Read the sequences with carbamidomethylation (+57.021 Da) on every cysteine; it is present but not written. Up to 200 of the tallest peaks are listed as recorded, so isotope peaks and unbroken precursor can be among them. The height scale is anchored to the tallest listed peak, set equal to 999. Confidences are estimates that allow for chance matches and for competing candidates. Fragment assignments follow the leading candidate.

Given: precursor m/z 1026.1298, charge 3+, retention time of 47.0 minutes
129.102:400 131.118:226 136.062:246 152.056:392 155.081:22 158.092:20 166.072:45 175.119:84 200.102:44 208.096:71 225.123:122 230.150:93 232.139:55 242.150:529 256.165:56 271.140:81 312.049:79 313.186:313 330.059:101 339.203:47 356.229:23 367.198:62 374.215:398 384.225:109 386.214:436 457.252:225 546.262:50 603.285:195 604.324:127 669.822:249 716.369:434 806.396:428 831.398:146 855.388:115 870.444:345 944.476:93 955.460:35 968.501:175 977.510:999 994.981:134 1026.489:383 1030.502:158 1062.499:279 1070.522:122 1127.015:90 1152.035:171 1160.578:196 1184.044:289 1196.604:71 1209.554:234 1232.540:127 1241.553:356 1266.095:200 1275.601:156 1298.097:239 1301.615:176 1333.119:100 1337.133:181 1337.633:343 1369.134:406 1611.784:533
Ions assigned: y1 (175.12) | y2 (232.14) | y4 (374.22) | y6 (546.26) | y7 (603.29) | y8 (716.37) | y9 (831.40) | y10 (944.48) | b2 (242.15) | b3 (313.19) | b4 (384.23) | b12 (1196.60) | y1-NH3 (158.09) | y12-H3PO4 (1070.52) | y15-H3PO4²⁺ (669.82) | y23-H3PO4²⁺ (1062.50) | y24-H3PO4²⁺ (1127.02) | y25-H3PO4²⁺ (1184.04) | y26-H3PO4²⁺ (1241.55) | y27-H3PO4²⁺ (1298.10) | y29-H3PO4²⁺ (1369.13) | b2-NH3 (225.12) | b4-NH3 (367.20) | a4 (356.23) | internal-AAG (200.10) | internal-AAL (256.17) | internal-QAA (271.14)
Possible sequences:
1. LQAALDNEAGGRPAM[Oxidation]EPGNGS[Phospho]LDLGGDAAGR 0.99
PTMs: oxidation on M15 and phosphorylation on S21 | Molecular formula: C121H199N40O50PS | Calculated mass: 3075.3717 Da | Precursor error: -1.3 ppm | Bond coverage: 12 of 30 | Protein: Heterogeneous nuclear ribonucleoprotein U (Hnrnpu, Q8VEK3) | Position in protein: 38-68 | Species: Mus musculus | Precursor neutral mass: 3075.368 Da

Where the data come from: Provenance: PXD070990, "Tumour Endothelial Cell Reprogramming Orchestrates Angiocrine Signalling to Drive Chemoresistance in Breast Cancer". The sample originates from Mus musculus. The study asks how doxorubicin-induced reprogramming of tumour endothelial cells alters angiocrine signalling and promotes chemoresistance in the MMTV-PyMT mouse breast cancer model. For phosphoproteomics, MMTV-PyMT tumour-derived cancer cells were primed with conditioned media from tumour endothelial cells treated with vehicle or doxorubicin, then treated with vehicle (PBS) or doxorubicin for 45 minutes or 2 days. The sample: strain: MMTV-PyMT tumour-derived cancer cells; material: cultured tumour epithelial cells; time: 2 days; extract: phosphopeptides (TiO2 enrichment). The sample was digested using trypsin. Source instrument: Q Exactive.